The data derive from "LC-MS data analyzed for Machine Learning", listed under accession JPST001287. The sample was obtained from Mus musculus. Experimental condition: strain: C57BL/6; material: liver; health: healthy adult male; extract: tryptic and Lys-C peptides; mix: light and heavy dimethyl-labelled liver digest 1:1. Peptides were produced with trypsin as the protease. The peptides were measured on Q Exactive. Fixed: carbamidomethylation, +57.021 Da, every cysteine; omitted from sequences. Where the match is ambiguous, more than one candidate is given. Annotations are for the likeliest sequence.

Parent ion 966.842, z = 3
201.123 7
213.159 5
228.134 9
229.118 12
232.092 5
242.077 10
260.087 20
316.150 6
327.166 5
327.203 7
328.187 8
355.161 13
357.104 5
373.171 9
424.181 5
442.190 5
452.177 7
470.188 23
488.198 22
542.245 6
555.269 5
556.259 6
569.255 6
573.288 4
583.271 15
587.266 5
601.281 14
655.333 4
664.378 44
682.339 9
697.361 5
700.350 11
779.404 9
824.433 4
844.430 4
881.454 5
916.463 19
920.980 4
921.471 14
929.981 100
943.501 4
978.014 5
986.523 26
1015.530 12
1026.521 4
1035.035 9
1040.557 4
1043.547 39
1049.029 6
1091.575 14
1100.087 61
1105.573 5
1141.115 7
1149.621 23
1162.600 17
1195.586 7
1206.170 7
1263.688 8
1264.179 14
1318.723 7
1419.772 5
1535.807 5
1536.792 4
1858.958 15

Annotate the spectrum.
664.378 y5, 779.404 y6, 916.463 y7, 1015.530 y8, 1162.600 y9, 1318.723 y10, 1419.772 y11, 824.433 y13^2, 881.454 y14^2, 1858.958 y15, 929.981 y15^2, 986.523 y16^2, 1043.547 y17^2, 1100.087 y18^2, 1149.621 y19^2, 1206.170 y20^2, 260.087 b3, 373.171 b4, 488.198 b5, 601.281 b6, 700.350 b7, 1040.557 b10, 573.288 y9-NH3^2, 920.980 y15-H2O^2, 921.471 y15-NH3^2, 978.014 y16-NH3^2, 1035.035 y17-NH3^2, 1091.575 y18-NH3^2, 1141.115 y19-NH3^2, 242.077 b3-H2O, 355.161 b4-H2O, 470.188 b5-H2O, 583.271 b6-H2O, 682.339 b7-H2O, 232.092 a3, 201.123 int(SI), 213.159 int(LV), 228.134 int(IN), 229.118 int(ID), 316.150 int(SID), 327.203 int(VIN), 328.187 int(DLV), 697.361 int(PNNNTK[Dimethyl])

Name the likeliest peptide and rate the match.
DGSIDLVINLPNNNTK[Dimethyl]FVHDNYVIR [high]

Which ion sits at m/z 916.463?
What appears at m/z 916.463 is y7, namely the last 7 residues (HDNYVIR), charge 1+.

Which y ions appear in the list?
y5, y6, y7, y8, y9, y10, y11, y13, y14, y15, y16, y17, y18, y19 and y20.